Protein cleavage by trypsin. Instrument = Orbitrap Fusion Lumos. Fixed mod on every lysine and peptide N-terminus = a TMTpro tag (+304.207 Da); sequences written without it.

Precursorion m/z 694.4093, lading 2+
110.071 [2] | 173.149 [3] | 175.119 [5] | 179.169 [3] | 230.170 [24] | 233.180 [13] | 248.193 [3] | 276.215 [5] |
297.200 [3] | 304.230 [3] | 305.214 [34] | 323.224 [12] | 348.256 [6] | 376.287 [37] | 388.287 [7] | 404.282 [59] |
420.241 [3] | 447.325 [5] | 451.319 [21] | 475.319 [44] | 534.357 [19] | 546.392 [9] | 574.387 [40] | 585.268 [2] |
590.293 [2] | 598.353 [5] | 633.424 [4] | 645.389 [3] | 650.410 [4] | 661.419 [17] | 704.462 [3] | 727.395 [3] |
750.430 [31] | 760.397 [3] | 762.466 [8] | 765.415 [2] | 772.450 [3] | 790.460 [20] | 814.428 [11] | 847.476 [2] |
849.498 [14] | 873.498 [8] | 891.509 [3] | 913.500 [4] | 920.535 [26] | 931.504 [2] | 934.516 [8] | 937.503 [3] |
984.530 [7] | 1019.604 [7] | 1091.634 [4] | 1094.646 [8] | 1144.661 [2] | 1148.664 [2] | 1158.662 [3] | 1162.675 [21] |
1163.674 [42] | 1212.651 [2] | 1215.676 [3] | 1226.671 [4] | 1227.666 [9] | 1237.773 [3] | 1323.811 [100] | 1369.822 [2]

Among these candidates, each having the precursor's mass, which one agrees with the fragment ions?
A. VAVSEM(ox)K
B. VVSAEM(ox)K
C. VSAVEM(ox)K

A.

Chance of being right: 0.99
Labelled peaks: {"whole tag": 305.214, "a1+": 376.287, "b1+": 404.282, "a2+": 447.325, "y1+": 451.319, "b2+": 475.319, "y2-CH4SO+": 534.357, "a3+": 546.392, "b3+": 574.387, "y2+": 598.353, "a4+": 633.424, "b4+": 661.419, "y3+": 727.395, "y4-CH4SO+": 750.430, "a5+": 762.466, "b5-H2O+": 772.450, "b5+": 790.460, "y4+": 814.428, "y5-CH4SO+": 849.498, "b6-CH4SO+": 873.498, "y5+": 913.500, "y6-CH4SO+": 920.535, "b6+": 937.503, "y6+": 984.530}